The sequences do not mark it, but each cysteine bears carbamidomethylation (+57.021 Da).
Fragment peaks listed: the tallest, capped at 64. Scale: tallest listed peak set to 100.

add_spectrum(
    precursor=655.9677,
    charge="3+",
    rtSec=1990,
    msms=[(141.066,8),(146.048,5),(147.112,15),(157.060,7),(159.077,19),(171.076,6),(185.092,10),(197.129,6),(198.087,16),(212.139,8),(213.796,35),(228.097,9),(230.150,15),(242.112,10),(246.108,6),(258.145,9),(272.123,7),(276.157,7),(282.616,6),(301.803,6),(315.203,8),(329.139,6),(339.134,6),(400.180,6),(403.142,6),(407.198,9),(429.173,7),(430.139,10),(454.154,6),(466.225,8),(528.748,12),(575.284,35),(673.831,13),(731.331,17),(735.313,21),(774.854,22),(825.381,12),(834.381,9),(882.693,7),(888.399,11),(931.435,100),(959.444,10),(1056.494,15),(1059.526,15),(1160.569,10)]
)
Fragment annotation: [(147.112, "y1 +K"), (276.157, "y2 +E"), (407.198, "y3 +M"), (575.284, "y5 +PA"), (735.313, "y6 +C"), (834.381, "y7 +V"), (931.435, "y8 +P"), (466.225, "y8^2+"), (1059.526, "y9 +K"), (1160.569, "y10 +T"), (673.831, "y12^2+ +GE"), (731.331, "y13^2+ +N[Deamidated]"), (774.854, "y14^2+ +S"), (825.381, "y15^2+ +T"), (159.077, "b2 +AS"), (258.145, "y2-H2O"), (141.066, "b2-H2O"), (198.087, "b3-H2O"), (400.180, "b5-H2O"), (197.129, "int PV"), (212.139, "int TK-H2O"), (228.097, "int SGT-H2O"), (230.150, "int TK"), (246.108, "int SGT"), (403.142, "int N[Deamidated]GET")]
Best candidate: ASGTTSN[Deamidated]GETKPVCPAMEK, 0.98
Chemical formula: C79H132N22O32S2 | Calculated monoisotopic mass: 1964.8819 Da | Mass error: -0.3 ppm | Intensity explained: 68% | Bond coverage: 14 of 18 | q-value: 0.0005 | Protein match: Sodium- and chloride-dependent GABA transporter 2 (Slc6a13, P31649) | Position in protein: 5-23 | Species: Mus musculus

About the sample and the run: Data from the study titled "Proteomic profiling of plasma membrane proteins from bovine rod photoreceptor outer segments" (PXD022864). The study's record names Bos taurus and Mus musculus. Experimental condition: material: retina serial section; section number: 1. Digestion: trypsin. The spectra come from Q Exactive HF, and fragmentation was by HCD.